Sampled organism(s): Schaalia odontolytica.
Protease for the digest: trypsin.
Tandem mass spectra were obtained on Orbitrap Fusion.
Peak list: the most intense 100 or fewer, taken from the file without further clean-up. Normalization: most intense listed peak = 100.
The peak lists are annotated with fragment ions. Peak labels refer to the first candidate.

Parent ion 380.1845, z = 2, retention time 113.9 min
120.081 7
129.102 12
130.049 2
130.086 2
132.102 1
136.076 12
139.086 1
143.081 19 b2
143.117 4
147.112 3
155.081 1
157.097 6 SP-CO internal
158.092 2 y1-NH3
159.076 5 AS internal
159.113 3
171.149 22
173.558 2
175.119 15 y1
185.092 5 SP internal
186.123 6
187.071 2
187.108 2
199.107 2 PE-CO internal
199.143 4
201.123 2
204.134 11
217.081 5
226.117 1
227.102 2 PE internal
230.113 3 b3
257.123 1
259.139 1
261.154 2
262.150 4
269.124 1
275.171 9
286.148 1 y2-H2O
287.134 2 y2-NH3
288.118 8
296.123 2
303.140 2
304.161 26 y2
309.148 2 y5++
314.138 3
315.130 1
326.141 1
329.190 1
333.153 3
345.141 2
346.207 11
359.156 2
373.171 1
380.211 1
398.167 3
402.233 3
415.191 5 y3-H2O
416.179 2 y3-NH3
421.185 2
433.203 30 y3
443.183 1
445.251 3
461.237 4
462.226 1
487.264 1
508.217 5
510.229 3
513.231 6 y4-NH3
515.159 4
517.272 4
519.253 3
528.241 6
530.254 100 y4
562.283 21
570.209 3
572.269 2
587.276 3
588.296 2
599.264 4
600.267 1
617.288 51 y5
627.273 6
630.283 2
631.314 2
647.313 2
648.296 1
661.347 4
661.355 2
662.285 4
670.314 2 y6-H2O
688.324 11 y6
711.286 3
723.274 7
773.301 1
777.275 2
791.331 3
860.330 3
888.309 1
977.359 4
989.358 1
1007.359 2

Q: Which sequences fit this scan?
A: AASPEER (confidence 0.99)